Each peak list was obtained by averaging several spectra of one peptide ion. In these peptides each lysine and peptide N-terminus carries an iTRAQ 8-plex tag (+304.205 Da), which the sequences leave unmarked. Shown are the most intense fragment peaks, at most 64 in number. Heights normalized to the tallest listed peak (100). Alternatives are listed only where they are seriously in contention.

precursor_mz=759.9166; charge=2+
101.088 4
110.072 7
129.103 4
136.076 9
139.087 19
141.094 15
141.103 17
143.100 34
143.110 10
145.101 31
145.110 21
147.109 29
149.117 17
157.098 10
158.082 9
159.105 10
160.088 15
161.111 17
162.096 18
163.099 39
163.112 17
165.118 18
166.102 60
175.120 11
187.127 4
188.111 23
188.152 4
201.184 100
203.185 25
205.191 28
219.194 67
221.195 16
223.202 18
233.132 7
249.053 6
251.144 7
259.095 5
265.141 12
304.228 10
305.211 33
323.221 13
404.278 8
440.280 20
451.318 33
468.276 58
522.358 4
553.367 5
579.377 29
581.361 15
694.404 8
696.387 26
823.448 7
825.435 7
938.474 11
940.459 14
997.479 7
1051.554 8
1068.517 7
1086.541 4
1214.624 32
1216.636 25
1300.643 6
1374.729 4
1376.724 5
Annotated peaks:
ion	m/z
y1 +K	451.318
y2 +A	522.358
y3 +G	579.377
y4 +D	694.404
y5 +E	823.448
y6 +D	938.474
y7 +I	1051.554
b1 +Y	468.276
b2 +I	581.361
b3 +D	696.387
b4 +E	825.435
b5 +D	940.459
b6 +G	997.479
b7 +A	1068.517
a1	440.280
a2	553.367
imm. Y	136.076
tag ion	305.211
Top hit: YIDEDGAK, very strong
PTMs: only the fixed ones; Elemental formula: C53[13C]14H107N15[15N]2O22; Bond coverage: 7 of 7; From protein: D-alanine--D-alanine ligase A (ddlA, P0A6J8); Residues whose order the peaks leave open: none

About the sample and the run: Sample: Escherichia coli. The fragments were produced by HCD.